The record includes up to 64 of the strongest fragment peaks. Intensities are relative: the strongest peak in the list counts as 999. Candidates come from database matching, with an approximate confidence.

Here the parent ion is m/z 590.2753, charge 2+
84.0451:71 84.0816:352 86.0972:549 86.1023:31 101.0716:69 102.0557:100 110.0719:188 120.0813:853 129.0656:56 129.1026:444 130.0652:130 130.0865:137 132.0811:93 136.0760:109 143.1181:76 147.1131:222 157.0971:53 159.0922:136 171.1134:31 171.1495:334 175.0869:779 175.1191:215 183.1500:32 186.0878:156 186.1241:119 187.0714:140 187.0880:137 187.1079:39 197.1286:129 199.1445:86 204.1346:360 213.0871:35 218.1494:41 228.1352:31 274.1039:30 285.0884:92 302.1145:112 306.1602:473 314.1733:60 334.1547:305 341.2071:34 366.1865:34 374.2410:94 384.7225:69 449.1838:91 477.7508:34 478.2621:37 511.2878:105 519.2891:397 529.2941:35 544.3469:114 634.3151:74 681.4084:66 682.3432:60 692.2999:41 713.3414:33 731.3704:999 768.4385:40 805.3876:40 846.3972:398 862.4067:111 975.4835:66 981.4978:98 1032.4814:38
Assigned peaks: 175.1191 y1 +R; 519.2891 y5; 634.3151 y6 +D; 731.3704 y7 +P; 366.1865 y7^2; 846.3972 y8 +D; 1032.4814 y9 +W; 334.1547 b2 +FW; 449.1838 b3 +D; 306.1602 a2; 120.0813 immonium F; 159.0922 immonium W
Best match: FWDPDSGTVR (99%)
Theoretical neutral mass: 1178.5356 Da
Backbone bonds with an ion: 6 of 9
Taxon: Paracoccus denitrificans
Precursor neutral mass: 1178.536 Da
Stretches of unproven order: S6-V9

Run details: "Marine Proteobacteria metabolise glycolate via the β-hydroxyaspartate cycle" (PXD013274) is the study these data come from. The biological material was derived from Paracoccus denitrificans PD1222. The sample: strain: PD1222; material: cells; time: mid-exponential phase; extract: SDS lysate, tryptic peptides (SP3). Enzyme used for proteolysis: trypsin. MS used: Q Exactive.